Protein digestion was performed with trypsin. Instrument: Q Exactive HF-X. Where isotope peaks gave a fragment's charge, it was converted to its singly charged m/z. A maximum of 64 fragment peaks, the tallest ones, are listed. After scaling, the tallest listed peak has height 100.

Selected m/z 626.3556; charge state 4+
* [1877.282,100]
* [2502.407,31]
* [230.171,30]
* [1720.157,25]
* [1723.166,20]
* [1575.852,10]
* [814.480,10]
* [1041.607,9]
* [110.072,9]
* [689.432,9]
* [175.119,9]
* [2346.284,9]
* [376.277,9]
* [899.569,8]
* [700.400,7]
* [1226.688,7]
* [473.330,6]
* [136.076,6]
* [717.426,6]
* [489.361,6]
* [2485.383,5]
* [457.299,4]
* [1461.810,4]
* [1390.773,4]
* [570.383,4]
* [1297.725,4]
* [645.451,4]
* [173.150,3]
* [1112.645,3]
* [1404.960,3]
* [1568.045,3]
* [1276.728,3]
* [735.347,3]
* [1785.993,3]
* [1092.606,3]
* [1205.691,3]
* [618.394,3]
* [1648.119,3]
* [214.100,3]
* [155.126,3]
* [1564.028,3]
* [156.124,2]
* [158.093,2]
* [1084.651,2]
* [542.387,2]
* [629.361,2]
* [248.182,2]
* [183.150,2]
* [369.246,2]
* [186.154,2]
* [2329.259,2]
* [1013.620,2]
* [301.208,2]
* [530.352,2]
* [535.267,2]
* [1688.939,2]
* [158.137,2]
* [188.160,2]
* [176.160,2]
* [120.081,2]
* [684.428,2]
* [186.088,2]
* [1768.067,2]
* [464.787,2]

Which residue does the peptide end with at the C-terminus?
Arginine [R].

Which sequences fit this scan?
(tmt)-RPYAPINANAIK(tmt)AEC(cam)SIR (confidence 99%)

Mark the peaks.
immonium Y 136.08
y1-17 158.09
y1 175.12
intact tag 230.17
y4 535.27
AIK(tmt) internal 542.39
a3 618.39
b3-17 629.36
a4 689.43
b4-17 700.40
b4 717.43
y6 735.35
b5 814.48
b7 1041.61
a8 1084.65
y7 1092.61
b8 1112.65
y8 1205.69
b9 1226.69
y9 1276.73
b10 1297.73
y10 1390.77
y11 1461.81
y12 1575.85
y13 1688.94
b12 1768.07
y14 1785.99
p 2502.41

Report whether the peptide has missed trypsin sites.
Yes, 1: after K12.

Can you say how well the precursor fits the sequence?
Expected m/z 626.3558; deviation -0.4 ppm.

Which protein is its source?
Metastasis-associated protein MTA2 (MTA2, O94776), residues 481 to 498.